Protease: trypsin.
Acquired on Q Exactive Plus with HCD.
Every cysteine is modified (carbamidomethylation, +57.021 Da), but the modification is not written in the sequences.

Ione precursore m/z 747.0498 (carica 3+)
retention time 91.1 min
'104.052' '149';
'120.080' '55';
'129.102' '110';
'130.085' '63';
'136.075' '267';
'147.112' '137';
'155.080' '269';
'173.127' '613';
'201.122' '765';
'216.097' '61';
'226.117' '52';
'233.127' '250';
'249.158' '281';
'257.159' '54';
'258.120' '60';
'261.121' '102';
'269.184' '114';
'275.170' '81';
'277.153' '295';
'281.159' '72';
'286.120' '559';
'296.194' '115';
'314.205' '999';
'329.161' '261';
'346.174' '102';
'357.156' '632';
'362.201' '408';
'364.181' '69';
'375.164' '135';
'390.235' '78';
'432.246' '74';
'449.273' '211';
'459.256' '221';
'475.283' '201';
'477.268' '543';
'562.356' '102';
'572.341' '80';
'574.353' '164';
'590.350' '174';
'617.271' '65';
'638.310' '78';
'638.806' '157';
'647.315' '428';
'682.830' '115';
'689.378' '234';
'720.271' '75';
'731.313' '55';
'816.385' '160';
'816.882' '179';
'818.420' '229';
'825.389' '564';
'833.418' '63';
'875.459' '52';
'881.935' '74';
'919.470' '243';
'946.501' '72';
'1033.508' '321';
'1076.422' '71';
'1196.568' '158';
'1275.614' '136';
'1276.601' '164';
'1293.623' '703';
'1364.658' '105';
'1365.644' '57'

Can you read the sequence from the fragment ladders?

The precursor sits at m/z 747.0498 with charge 3+, so the neutral mass is 2238.128 Da.

Beginning at water plus a proton (19.018), read the y ions from the C-terminus:
y1 147.112: +128.094 = K
y2 275.170: +128.058 = Q
y3 362.201: +87.031 = S
y4 475.283: +113.082 = L/I
y5 574.353: +99.070 = V
y6 689.378: +115.025 = D
y7 818.420: +129.042 = E
y8 919.470: +101.050 = T
y9 1033.508: +114.038 = N
y10 1196.568: +163.060 = Y
y11 1293.623: +97.055 = P
y12 1364.658: +71.035 = A
How far from the last y ion to MH+? 874.48 = a gap, left open

We read the b series from the N-terminus, starting from a proton (1.007):
b2 201.122: +200.115 = perhaps L/I + S, or T + V (order unknown)
b3 314.205: +113.083 = L/I
b4 477.268: +163.063 = Y
b5 590.350: +113.082 = L/I
b(n) 875.459: +285.109 = a gap, left open
b(n) 946.501: +71.042 = A

That gives <200.115>LYL<285.109>APYNTEDVLSQK; these steps do not settle the rest. I and L are not distinguished.

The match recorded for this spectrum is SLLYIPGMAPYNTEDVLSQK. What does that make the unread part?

The gap of 200.115 is SL, calculated 200.116.
The gap of 285.109 is PGM, calculated 285.115.
Peptide mass: 2238.124 Da (calculated).

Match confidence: confident
Identified fragments: b3 at 314.205, b2 at 201.122, y11 at 1293.623, int PGMA at 357.156, a2 at 173.127, y15^2 at 825.389, int PGM at 286.120, b4 at 477.268, y11^2 at 647.315, y3 at 362.201, y9 at 1033.508, int LY at 277.153, int LY-28 at 249.158, int PG at 155.080, imm Y at 136.075, int PY-28 at 233.127, y8 at 919.470, y6 at 689.378, y7 at 818.420, b4-18 at 459.256, a4 at 449.273, y4 at 475.283, y15-17^2 at 816.882, b5 at 590.350, y5 at 574.353, y11-17 at 1276.601, y15-18^2 at 816.385, y10 at 1196.568, y11-17^2 at 638.806, imm M at 104.052, y1 at 147.112, y11-18 at 1275.614, int PYN at 375.164, b3-18 at 296.194, y12^2 at 682.830, y1-18 at 129.102, y12 at 1364.658, a5 at 562.356, int PY at 261.121, y2 at 275.170, b5-18 at 572.341, int LLY at 390.235, y11-18^2 at 638.310, y16^2 at 881.935, b9 at 946.501, int PGMAPY at 617.271, y1-17 at 130.085, int NT at 216.097, y2-18 at 257.159, b8 at 875.459